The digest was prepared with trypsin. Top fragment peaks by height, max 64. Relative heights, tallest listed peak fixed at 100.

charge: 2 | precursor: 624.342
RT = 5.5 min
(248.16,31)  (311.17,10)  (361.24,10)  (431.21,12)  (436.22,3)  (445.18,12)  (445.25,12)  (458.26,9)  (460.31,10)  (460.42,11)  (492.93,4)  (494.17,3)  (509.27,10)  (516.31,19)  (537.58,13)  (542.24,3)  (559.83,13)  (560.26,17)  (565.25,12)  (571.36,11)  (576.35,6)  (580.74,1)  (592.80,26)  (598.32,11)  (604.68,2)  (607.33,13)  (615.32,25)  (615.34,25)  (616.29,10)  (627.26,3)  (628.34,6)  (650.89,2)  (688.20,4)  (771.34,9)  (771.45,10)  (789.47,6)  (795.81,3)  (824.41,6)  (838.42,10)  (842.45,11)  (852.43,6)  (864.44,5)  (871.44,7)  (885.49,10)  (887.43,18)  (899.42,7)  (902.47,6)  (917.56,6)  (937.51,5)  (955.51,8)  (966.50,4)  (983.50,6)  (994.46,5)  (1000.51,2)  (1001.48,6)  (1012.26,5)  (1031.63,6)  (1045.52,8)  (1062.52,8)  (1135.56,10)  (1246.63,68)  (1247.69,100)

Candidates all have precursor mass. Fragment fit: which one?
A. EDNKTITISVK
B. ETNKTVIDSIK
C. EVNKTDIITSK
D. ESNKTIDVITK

Answer: D
Totals of matched b and y ions: 1 for A, 1 for B, 1 for C and 9 for D.

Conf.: high
Interpreted peaks:
248.16  y2
361.24  y3
458.26  int(KTID)
460.31  y4
516.31  y9^2+
559.83  y10^2+
560.26  b5
615.34  precursor-H2O^2+
771.34  b7-NH3
771.45  y7-H2O
789.47  y7
917.56  y8
983.50  b9-NH3
1031.63  y9
1247.69  precursor